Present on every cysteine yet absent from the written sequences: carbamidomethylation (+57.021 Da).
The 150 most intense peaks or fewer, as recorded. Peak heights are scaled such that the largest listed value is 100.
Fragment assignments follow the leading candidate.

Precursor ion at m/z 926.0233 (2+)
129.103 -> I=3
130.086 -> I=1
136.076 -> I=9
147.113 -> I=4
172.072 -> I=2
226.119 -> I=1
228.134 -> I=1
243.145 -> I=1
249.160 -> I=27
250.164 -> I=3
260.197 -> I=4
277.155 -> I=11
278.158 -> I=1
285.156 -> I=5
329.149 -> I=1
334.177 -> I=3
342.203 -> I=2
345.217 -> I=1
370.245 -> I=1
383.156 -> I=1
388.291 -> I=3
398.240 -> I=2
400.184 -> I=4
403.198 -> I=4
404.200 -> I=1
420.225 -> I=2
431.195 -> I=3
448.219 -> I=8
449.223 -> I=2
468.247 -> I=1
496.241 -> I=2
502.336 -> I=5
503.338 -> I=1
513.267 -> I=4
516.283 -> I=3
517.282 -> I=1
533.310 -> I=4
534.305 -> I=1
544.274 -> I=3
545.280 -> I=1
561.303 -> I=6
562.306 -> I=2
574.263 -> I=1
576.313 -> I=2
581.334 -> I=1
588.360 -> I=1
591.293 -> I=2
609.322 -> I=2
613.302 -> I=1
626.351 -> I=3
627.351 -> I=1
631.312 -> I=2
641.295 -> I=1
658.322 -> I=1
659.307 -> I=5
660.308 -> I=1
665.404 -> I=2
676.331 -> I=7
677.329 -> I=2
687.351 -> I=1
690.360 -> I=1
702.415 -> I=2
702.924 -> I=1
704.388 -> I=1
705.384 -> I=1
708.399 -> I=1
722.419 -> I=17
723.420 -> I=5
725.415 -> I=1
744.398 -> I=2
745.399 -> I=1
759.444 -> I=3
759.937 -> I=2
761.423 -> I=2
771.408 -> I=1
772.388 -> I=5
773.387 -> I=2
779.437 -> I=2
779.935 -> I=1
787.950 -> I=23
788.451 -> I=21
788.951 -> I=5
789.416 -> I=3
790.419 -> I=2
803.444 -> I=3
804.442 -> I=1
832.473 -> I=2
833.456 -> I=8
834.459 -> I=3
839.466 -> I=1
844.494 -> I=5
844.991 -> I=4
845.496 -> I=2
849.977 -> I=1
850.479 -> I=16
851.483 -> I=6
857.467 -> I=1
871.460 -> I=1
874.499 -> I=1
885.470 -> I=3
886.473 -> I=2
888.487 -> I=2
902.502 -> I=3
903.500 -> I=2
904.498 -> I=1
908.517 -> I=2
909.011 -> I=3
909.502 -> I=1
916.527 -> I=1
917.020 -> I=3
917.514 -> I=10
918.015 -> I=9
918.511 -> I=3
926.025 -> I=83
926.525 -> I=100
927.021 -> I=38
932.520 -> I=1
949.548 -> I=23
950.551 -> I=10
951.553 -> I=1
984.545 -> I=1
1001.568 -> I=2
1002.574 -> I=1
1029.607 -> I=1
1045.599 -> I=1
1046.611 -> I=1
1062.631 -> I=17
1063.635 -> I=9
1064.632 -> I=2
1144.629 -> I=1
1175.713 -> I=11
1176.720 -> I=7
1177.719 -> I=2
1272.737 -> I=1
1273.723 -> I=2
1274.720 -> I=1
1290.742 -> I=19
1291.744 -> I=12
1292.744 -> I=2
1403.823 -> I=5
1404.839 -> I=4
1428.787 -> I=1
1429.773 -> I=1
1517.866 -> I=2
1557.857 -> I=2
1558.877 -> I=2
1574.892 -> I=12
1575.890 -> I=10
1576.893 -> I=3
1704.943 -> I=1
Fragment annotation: 147.113 is y1 +K, 260.197 is y2 +L, 388.291 is y3 +K, 502.336 is y4 +N, 665.404 is y5 +Y, 722.419 is y6 +G, 850.479 is y7 +Q, 949.548 is y8 +V, 1062.631 is y9 +L, 1175.713 is y10 +L, 588.360 is y10^2, 1290.742 is y11 +D, 1403.823 is y12 +L, 702.415 is y12^2, 1517.866 is y13 +N, 759.444 is y13^2, 1574.892 is y14 +G, 787.950 is y14^2, 844.494 is y15^2 +I, 277.155 is b2 +YI, 334.177 is b3 +G, 448.219 is b4 +N, 561.303 is b5 +L, 676.331 is b6 +D, 789.416 is b7 +L, 902.502 is b8 +L, 1001.568 is b9 +V, 1704.943 is b15, 129.103 is y1-H2O, 130.086 is y1-NH3, 833.456 is y7-NH3, 932.520 is y8-NH3, 1045.599 is y9-NH3, 1272.737 is y11-H2O, 1273.723 is y11-NH3, 1557.857 is y14-NH3, 779.437 is y14-NH3^2, 431.195 is b4-NH3, 544.274 is b5-NH3, 658.322 is b6-H2O, 659.307 is b6-NH3, 771.408 is b7-H2O, 772.388 is b7-NH3, 885.470 is b8-NH3, 984.545 is b9-NH3, 249.160 is a2, 420.225 is a4, 533.310 is a5, 761.423 is a7, 874.499 is a8, 917.020 is prec-H2O^2, 917.514 is prec-NH3^2, 926.025 is prec^2, 172.072 is GN internal, 228.134 is NL internal, 243.145 is NK internal, 285.156 is IGN internal, 342.203 is LDL internal, 398.240 is IGNL internal, 400.184 is GNLD internal, 136.076 is imm. Y, 250.164 is a2 M+1, 278.158 is b2 M+1, 449.223 is b4 M+1, 503.338 is y4 M+1, 545.280 is b5-NH3 M+1, 562.306 is b5 M+1, 660.308 is b6-NH3 M+1, 677.329 is b6 M+1, 723.420 is y6 M+1, 773.387 is b7-NH3 M+1, 779.935 is y14-NH3^2 M+1, 788.451 is y14^2 M+1, 788.951 is y14^2 M+2, 790.419 is b7 M+1, 834.459 is y7-NH3 M+1, 844.991 is y15^2 M+1, 845.496 is y15^2 M+2, 851.483 is y7 M+1, 886.473 is b8-NH3 M+1, 903.500 is b8 M+1, 904.498 is b8 M+2, 918.015 is prec-NH3^2 M+1, 918.511 is prec-NH3^2 M+2, 926.525 is prec^2 M+1, 927.021 is prec^2 M+2, 950.551 is y8 M+1, 951.553 is y8 M+2, 1002.574 is b9 M+1, 1063.635 is y9 M+1, 1064.632 is y9 M+2, 1176.720 is y10 M+1, 1177.719 is y10 M+2, 1274.720 is y11-NH3 M+1, 1291.744 is y11 M+1, 1292.744 is y11 M+2, 1404.839 is y12 M+1, 1575.890 is y14 M+1, 1576.893 is y14 M+2
Possible identities:
1. YIGNLDLLVQGYNKLK: almost certain
PTMs: none
Calculated monoisotopic mass: 1850.0302 Da
Error: +1.0 ppm
Bond coverage: 15 of 15
Measured neutral mass: 1850.032 Da

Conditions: Sample details: run type: standard. Peptides were fragmented with HCD. No biological sample was used; the peptides were synthesised.